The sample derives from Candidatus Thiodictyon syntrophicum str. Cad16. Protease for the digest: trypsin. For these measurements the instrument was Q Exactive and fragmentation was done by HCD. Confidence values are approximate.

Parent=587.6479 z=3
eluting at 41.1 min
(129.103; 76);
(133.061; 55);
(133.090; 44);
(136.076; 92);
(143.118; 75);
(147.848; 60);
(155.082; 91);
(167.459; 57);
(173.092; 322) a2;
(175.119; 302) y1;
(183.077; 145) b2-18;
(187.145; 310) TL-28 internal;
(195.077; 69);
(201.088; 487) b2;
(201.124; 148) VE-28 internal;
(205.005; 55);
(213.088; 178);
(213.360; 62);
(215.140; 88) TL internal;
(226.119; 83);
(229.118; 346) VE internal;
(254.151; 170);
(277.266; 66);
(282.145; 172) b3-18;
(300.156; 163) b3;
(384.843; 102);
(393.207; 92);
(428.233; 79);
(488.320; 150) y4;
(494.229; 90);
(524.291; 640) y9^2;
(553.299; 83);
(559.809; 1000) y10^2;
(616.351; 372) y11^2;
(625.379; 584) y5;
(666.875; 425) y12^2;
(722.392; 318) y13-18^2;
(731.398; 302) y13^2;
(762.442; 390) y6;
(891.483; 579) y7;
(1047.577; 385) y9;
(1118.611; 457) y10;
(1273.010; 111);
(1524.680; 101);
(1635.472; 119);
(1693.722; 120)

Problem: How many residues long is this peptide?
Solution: The peptide is 16 residues long.

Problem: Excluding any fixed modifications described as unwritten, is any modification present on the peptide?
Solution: None.

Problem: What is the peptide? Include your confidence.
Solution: EAVETLAGVEHHTLVR
Conf.: 99%
Also possible: none

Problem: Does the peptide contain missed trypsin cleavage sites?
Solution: No missed sites.

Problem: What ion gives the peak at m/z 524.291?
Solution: That's y9^2 at m/z 524.291, in other words the last 9 residues (GVEHHTLVR), charge 2+.